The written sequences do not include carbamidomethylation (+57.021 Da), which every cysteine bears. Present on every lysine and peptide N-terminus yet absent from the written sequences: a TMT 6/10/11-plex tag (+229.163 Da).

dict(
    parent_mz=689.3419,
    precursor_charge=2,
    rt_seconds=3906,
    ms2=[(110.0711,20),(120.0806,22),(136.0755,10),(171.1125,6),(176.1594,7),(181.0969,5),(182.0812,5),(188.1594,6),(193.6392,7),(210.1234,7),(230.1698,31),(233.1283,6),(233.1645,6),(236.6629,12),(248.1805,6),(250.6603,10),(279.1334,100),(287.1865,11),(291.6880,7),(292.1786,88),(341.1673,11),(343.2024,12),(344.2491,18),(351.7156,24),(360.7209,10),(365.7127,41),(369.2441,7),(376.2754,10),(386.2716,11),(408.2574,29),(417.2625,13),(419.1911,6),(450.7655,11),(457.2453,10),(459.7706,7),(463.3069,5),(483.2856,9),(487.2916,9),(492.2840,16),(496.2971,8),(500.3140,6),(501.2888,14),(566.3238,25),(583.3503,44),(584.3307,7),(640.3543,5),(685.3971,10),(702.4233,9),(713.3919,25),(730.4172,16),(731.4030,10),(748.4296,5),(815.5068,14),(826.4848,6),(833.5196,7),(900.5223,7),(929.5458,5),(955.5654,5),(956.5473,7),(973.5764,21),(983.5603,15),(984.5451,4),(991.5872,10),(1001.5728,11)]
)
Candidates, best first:
- RNT[Phospho]FIGTPY	85%
- RNTFIGT[Phospho]PY	15%
The doubt is over which residue is modified.
PTMs: phosphorylation on T3
Molecular formula: C57[13C]4H94N14[15N]O19P
Calculated monoisotopic mass: 1376.6693 Da
Error: -0.0 ppm
Explained intensity: 38%
Neutral mass: 1376.669 Da
Termini: one end was not made by the enzyme
Order not shown by the fragments: T3-T7
Peak assignments for the first candidate:
120.0806  imm F
136.0755  imm Y
182.0812  y1
230.1698  whole tag
279.1334  y2
365.7127  b4-H3PO4++
386.2716  b1
419.1911  y4-H2O
450.7655  b6-H3PO4++
483.2856  b2-NH3
500.3140  b2
501.2888  b7-H3PO4++
583.3503  b3-H3PO4
640.3543  parent-H3PO4++
730.4172  b4-H3PO4
900.5223  b6-H3PO4
1001.5728  b7-H3PO4

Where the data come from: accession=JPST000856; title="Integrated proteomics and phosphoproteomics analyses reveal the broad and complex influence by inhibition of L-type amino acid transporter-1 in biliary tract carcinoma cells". Sample source (organism): Homo sapiens. Sample conditions: strain: KKU-100; material: biliary tract cancer cells; extract: IMAC phosphopeptide enrichment. The enzyme used for digestion was trypsin. MS instrument: Q Exactive.